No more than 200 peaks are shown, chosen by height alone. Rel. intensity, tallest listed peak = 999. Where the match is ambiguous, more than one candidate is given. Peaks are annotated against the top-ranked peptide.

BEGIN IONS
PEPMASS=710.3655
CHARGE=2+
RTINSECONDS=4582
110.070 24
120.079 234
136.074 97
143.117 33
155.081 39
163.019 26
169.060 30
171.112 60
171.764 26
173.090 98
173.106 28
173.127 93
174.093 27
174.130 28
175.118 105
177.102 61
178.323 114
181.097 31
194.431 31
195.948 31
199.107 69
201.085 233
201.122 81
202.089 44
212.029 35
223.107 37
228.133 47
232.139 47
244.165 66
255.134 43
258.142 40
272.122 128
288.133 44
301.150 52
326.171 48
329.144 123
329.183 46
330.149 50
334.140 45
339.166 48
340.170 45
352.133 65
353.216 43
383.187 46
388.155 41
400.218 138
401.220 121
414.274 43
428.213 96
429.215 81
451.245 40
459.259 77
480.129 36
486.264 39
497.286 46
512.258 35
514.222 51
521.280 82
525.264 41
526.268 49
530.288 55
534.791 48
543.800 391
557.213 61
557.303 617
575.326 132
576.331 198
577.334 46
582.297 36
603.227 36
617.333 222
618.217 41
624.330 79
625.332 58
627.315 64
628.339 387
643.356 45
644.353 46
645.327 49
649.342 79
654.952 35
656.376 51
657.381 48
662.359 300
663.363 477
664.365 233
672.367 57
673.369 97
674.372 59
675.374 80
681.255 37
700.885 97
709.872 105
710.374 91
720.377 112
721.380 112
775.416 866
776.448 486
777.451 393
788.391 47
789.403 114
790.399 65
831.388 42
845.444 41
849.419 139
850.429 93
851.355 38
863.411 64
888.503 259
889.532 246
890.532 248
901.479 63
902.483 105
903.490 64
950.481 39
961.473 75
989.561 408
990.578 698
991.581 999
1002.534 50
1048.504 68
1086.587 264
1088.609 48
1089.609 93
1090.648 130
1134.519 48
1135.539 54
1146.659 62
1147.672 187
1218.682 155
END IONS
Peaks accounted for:
m/z 120.079: F immonium
m/z 169.060: b_2-H2O
m/z 175.118: y_1
m/z 334.140: b_3
m/z 459.259: internal FPTL
m/z 486.264: y_9-H2O²⁺
m/z 514.222: b_5-H2O
m/z 534.791: y_10-H2O²⁺
m/z 543.800: y_10²⁺
m/z 557.303: y_5
m/z 617.333: y_11²⁺
m/z 627.315: b_6-H2O
m/z 628.339: y_6
m/z 645.327: b_6
m/z 775.416: y_7
m/z 863.411: b_8
m/z 888.503: y_8
m/z 989.561: y_9
m/z 1086.587: y_10
Likeliest peptide: ADFPTLFAPPSTR
Probability: 0.99
Calculated mass: 1418.7194 Da | Error: -2.1 ppm | Intensity explained: 28% | Bond coverage: 8 of 12 | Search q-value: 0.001 | Measured neutral mass: 1418.716 Da | Residues the ladder does not order: A1-D2, P9-T12

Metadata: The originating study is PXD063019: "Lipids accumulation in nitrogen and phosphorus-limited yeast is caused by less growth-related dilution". The study's record names Yarrowia lipolytica and Rhodotorula toruloides. Sample conditions: strain: IFO0880; material: cells; method: label-free data-dependent acquisition, Orbitrap Fusion Lumos. Digested with trypsin. Fragmentation = HCD.